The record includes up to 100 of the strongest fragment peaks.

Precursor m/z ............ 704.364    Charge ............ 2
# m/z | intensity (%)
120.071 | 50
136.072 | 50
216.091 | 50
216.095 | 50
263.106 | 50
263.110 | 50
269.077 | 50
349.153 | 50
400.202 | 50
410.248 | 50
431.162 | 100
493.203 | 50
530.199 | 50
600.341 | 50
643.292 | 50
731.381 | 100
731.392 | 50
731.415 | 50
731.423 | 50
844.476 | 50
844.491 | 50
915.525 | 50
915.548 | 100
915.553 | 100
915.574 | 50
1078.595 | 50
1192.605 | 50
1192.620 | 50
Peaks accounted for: y7 731.392, y8 +L 844.476, y11 +NYA 1192.620, b2 +TN 216.095, b4 +NY 493.203, internal NYA 349.153
Peptide: TNNYALDEVVAAK, probability 0.90
PTMs: none
Chemical formula: C61H98N16O22
Monoisotopic mass: 1406.7042 Da
Matched intensity: 19%
Neutral mass: 1406.713 Da
Cleavage: one end was not made by the enzyme
Stretches of unproven order: T1-N2, N3-Y4, D7-K13

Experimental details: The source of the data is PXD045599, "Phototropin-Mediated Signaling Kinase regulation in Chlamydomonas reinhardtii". The sample under study is from Chlamydomonas reinhardtii. Proteolytic enzyme: trypsin. Instrument used: TripleTOF 5600.